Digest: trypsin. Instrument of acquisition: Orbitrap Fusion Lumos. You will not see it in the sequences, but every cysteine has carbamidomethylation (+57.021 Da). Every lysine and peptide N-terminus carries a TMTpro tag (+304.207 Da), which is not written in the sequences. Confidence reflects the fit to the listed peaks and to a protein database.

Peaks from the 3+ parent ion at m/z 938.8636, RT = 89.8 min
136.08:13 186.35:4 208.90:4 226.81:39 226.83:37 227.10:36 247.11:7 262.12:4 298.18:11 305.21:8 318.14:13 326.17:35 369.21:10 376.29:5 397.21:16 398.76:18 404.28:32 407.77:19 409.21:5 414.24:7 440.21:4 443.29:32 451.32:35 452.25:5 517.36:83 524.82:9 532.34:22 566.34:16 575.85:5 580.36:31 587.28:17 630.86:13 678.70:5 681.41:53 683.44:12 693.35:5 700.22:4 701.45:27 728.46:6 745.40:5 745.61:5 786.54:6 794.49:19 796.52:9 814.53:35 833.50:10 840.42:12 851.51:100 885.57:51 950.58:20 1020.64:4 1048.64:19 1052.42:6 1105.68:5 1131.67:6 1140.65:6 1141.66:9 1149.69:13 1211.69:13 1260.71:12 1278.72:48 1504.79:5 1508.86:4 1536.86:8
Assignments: 851.51 -> y5, 517.36 -> b2, 681.41 -> y3, 885.57 -> b6, 1278.72 -> b9, 227.10 -> EP internal, 814.53 -> b5, 326.17 -> PEV internal, 451.32 -> y1, 404.28 -> b1, 580.36 -> y2, 701.45 -> b4, 950.58 -> y6, 1048.64 -> b7, 794.49 -> y4, 587.28 -> PEVAW[Trp->Kynurenin] internal, 397.21 -> PEVA internal, 1211.69 -> y8, 136.08 -> immonium Y, 1149.69 -> b8, 683.44 -> b4-H2O, 1260.71 -> b9-H2O, 298.18 -> IPS internal, 833.50 -> y5-H2O, 369.21 -> PSIA internal, 796.52 -> b5-H2O, 305.21 -> cleaved tag, 1536.86 -> y11, 786.54 -> a5, 1131.67 -> b8-H2O, 1140.65 -> y7, 376.29 -> a1, 1020.64 -> a7, 262.12 -> AW[Trp->Kynurenin] internal
Proposed sequence: VIPSIAYTEPEVAW[Trp->Kynurenin]VGLTEK [0.90]
Modified residues: oxidation to kynurenine on W14
Formula: C118[13C]14H210N24[15N]4O38
Precursor mass error: -0.8 ppm
Bonds covered: 16 of 19
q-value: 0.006
Order taken from the database: P3-S4, P10-V12